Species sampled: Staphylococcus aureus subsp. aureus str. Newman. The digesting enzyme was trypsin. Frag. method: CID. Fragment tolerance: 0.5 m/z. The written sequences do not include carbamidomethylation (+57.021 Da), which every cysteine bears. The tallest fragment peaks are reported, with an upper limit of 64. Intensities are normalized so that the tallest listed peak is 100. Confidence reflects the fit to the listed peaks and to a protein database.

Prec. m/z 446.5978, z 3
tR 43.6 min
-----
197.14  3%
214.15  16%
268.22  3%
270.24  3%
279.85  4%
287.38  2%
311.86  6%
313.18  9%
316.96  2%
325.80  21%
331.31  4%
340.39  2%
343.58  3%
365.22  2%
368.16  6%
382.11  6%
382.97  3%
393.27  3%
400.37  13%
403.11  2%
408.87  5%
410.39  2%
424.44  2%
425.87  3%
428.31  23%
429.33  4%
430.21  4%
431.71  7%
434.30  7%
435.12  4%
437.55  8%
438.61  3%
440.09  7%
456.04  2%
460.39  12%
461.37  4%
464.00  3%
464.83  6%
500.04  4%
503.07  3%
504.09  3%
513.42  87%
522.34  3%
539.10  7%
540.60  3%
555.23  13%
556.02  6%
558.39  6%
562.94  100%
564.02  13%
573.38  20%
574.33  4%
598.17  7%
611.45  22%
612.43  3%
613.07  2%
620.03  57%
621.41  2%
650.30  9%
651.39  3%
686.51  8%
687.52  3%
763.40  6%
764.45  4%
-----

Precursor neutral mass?
The expression (m/z − 1.00728) × 3 evaluates to 1336.772 Da.

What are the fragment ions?
b2-NH3 (197.14); b2 (214.15); b3 (313.18); b4-NH3 (393.27); y7²⁺ (400.37); y8²⁺ (464.83); y9²⁺ (513.42); y5 (558.39); y10²⁺ (562.94); y11²⁺ (620.03); y6 (686.51); y6 13C (687.52)

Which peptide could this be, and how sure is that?
VNVPELKPVQSK
P(correct): 99%

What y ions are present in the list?
y5, y6, y7, y8, y9, y10 and y11.

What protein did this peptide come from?
FtsK/SpoIIIE (DNA translocase stage III) family protein (NWMN_1634, A0A0H3K908), residues 632 to 643.

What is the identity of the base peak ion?
Peak m/z 562.94 -> y10²⁺: the last 10 residues (VPELKPVQSK), charge 2+.